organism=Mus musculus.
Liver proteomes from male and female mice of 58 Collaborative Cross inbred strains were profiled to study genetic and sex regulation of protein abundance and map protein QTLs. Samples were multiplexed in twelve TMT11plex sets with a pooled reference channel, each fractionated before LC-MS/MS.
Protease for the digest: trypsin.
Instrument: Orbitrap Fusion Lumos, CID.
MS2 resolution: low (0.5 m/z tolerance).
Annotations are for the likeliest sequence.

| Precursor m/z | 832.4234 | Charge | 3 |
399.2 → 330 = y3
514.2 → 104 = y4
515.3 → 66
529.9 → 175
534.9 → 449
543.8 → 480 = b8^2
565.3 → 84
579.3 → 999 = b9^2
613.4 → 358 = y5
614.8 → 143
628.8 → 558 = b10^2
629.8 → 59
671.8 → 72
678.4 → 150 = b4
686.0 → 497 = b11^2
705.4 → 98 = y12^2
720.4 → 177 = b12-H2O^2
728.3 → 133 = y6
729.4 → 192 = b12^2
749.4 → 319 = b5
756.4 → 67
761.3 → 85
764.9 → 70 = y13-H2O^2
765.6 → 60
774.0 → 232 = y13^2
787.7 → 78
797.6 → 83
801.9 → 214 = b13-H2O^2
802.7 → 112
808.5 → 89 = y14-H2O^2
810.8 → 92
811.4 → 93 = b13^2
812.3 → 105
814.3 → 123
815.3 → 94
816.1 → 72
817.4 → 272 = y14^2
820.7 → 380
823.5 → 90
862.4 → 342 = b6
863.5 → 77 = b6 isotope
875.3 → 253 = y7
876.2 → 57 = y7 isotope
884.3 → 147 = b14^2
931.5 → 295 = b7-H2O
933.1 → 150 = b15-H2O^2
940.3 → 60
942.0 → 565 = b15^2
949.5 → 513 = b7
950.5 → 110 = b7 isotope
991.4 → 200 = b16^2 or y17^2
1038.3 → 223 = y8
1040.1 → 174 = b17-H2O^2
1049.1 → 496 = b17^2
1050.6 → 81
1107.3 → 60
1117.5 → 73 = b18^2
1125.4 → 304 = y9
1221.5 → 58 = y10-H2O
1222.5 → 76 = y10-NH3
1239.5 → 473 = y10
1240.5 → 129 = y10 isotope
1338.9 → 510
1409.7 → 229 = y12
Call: [+229.1629]-ATLYALSHAVNSYFDVDHSR
Posterior probability: 99%
Other candidates: none
Modifications: a TMT 6/10/11-plex tag on the N-terminus | Formula: C109[13C]4H168N29[15N]O34 | Calculated monoisotopic mass: 2494.2444 Da | Precursor mass error: +1.6 ppm | Cleavages seen: 15 of 19 | From protein: Apolipoprotein B-100 (Apob, E9Q414) | Taxon: Mus musculus | Observed mass: 2494.248 Da | Order not shown by the fragments: A1-Y4, S19-R20